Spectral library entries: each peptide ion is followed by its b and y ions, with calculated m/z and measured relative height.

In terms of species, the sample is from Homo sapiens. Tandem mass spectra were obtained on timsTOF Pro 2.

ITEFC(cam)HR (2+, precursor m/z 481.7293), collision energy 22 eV
312.178[56] y2
472.209[13] y3
619.277[87] y4
748.320[100] y5
849.367[72] y6

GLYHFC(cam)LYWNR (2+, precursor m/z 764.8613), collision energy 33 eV
471.235[56] b4
475.241[92] y3
618.303[77] b5
638.305[100] y4
751.389[36] y5
891.418[83] b7
911.419[38] y6
1058.488[63] y7
1195.547[50] y8

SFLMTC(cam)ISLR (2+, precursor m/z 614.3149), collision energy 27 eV
235.108[100] b2
348.192[57] b3
479.232[82] b4
488.319[47] y4
580.280[50] b5
648.350[41] y5
749.397[97] y6
853.395[34] b7
880.438[97] y7
993.522[55] y8
1053.511[47] b9

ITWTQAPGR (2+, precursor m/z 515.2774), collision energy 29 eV
329.193[75] y3
400.230[29] y4
401.218[33] b3
502.266[29] b4
528.289[52] y5
629.337[73] y6
630.325[26] b5
701.362[30] b6
815.416[100] y7
916.464[16] y8

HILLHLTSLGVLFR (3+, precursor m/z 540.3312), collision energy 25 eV
307.692[65] b5^2
364.234[47] b3
414.758[80] b7^2
435.271[62] y3
458.274[59] b8^2
477.318[62] b4
503.308[90] y9^2
571.838[59] y10^2
591.361[85] y5
614.377[100] b5
649.403[32] b12^2
704.445[55] y6
741.464[20] y13^2
791.477[63] y7
892.525[84] y8
915.541[46] b8
1005.609[39] y9

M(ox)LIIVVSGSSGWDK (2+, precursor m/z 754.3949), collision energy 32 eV
261.127[57] b2
374.211[100] b3
487.295[40] b4
505.241[10] y4
586.363[81] b5
592.273[31] y5
679.305[28] y6
685.432[32] b6
736.326[55] y7
772.464[27] b7
823.358[20] y8
922.427[35] y9
1021.495[33] y10
1134.579[54] y11
1247.663[39] y12

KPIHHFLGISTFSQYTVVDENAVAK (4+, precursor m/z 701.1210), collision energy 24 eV
317.218[30] y3
437.258[34] b7^2
472.756[56] y9^2
502.298[42] y5
522.311[36] b9^2
565.827[34] b10^2
604.812[59] y11^2
613.357[38] b5
616.351[36] b11^2
631.341[50] y6
668.841[41] y12^2
689.885[41] b12^2
733.401[84] b13^2
746.368[100] y7
797.430[54] b14^2
845.436[64] y8
878.962[41] b15^2
929.486[49] b16^2
944.505[29] y9
979.020[19] b17^2
1045.552[38] y10
1150.589[32] b20^2
1208.616[24] y11

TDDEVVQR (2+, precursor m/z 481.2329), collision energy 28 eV
303.178[45] y2
332.109[33] b3
402.246[54] y3
461.151[35] b4
501.314[85] y4
560.220[44] b5
630.357[70] y5
745.384[100] y6
860.411[65] y7

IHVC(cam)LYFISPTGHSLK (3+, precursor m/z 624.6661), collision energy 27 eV
347.229[49] y3
370.208[77] y7^2
393.702[66] b6^2
413.725[61] y8^2
467.236[61] b7^2
510.249[27] b4
523.778[66] b8^2
543.801[41] y10^2
567.294[36] b9^2
623.333[70] b5
625.332[100] y11^2
642.357[58] y6
739.410[89] y7
761.890[15] y13^2
786.397[44] b6
806.901[28] b14^2
811.424[48] y14^2
826.442[93] y8
933.465[68] b7
939.526[31] y9
1046.549[33] b8
1086.594[31] y10
1133.581[46] b9

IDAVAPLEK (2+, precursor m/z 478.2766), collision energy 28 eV
276.155[82] y2
486.292[89] y4
557.329[60] y5
567.314[76] b6
656.398[25] y6
727.435[52] y7
842.462[100] y8